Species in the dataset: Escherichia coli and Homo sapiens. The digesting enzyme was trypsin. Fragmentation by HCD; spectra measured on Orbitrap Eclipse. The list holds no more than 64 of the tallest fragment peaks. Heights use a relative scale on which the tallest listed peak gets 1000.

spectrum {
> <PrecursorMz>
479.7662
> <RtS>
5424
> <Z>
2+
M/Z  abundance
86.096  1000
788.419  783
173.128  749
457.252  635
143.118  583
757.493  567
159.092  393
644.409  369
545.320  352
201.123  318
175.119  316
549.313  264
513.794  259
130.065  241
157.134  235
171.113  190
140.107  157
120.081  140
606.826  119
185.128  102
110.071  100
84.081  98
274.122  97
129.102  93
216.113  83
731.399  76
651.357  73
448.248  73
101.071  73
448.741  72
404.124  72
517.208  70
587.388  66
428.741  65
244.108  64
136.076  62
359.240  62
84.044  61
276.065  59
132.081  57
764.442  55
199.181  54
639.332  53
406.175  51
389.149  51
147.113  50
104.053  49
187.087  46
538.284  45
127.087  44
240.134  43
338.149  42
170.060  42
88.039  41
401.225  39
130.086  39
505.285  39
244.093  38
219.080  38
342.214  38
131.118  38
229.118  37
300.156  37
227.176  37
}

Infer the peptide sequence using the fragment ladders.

With m/z 479.7662 and charge 2+, the precursor has a neutral mass of 957.518 Da.

y series read C-terminus first; origin at water plus a proton (19.018):
y1 175.119: +156.101 = R
y? 359.240: +184.121 = possibly A + L/I (order not shown)
y? 545.320: +186.080 = W
y? 731.399: +186.079 = W
y? 788.419: +57.020 = G
Beyond the last y ion, up to the whole peptide (MH+): 170.11 = possibly A + V, or G + L/I (order not shown)

Putting the steps together: <170.11>GWW<184.121>R. This is not a full sequence.

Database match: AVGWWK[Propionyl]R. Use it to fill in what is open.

The gap of 170.11 is AV, calculated 170.106.
The gap of 184.121 is K[Propionyl], calculated 184.121.
Peptide mass: 957.518 Da (calculated).

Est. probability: 0.90
What each peak is:
| m/z | ion |
|---|---|
| 788.419 | y5 |
| 143.118 | a2 |
| 159.092 | W immonium |
| 545.320 | y3 |
| 175.119 | y1 |
| 171.113 | b2 |
| 731.399 | y4 |
| 359.240 | y2 |
| 342.214 | y2-NH3 |